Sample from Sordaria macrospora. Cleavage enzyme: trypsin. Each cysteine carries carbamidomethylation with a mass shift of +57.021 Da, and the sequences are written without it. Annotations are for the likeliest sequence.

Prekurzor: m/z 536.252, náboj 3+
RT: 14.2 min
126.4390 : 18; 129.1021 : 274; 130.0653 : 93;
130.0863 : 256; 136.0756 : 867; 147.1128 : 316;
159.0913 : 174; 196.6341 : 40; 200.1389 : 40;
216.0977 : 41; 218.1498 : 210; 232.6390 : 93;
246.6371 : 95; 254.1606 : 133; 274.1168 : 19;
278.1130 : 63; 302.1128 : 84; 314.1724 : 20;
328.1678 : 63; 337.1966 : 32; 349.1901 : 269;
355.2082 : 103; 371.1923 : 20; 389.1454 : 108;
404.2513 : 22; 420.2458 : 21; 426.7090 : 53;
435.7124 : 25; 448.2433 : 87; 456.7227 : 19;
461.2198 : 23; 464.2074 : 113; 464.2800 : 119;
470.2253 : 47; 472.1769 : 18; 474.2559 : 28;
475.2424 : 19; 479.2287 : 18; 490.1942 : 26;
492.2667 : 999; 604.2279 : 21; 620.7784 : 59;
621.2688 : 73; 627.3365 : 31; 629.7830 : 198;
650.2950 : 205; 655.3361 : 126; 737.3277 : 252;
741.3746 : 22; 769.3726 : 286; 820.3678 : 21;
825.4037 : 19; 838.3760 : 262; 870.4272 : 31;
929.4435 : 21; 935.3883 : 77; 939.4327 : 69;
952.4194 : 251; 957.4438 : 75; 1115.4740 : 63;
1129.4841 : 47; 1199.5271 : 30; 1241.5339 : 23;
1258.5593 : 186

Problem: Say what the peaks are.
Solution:
- 147.1128: y1
- 218.1498: y2
- 349.1901: y3
- 650.2950: y5
- 737.3277: y6
- 838.3760: y7
- 952.4194: y8
- 1115.4740: y9
- 254.1606: b2
- 355.2082: b3
- 492.2667: b4
- 246.6371: b4 2+
- 655.3361: b5
- 328.1678: b5 2+
- 769.3726: b6
- 870.4272: b7
- 435.7124: b7 2+
- 957.4438: b8
- 479.2287: b8 2+
- 1258.5593: b10
- 629.7830: b10 2+
- 129.1021: y1-H2O
- 130.0863: y1-NH3
- 200.1389: y2-H2O
- 820.3678: y7-H2O
- 935.3883: y8-NH3
- 337.1966: b3-H2O
- 474.2559: b4-H2O
- 475.2424: b4-NH3
- 426.7090: b7-H2O 2+
- 939.4327: b8-H2O
- 470.2253: b8-H2O 2+
- 1241.5339: b10-NH3
- 620.7784: b10-H2O 2+
- 621.2688: b10-NH3 2+
- 627.3365: a5
- 741.3746: a6
- 216.0977: internal NT
- 274.1168: internal SW
- 278.1130: internal YN
- 302.1128: internal WD
- 389.1454: internal SWD
- 490.1942: internal TSWD
- 136.0756: imm. Y
- 159.0913: imm. W

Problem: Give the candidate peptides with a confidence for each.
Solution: RPTHYNTSWDMAK
Conf.: confident

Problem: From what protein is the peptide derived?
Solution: Alpha-mannosidase (SMACR_00353, A0A8S8ZHH8), residues 869 to 881.

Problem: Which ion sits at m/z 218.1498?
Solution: You are looking at y2 at m/z 218.1498, which corresponds to the last 2 residues (AK), charge 1+.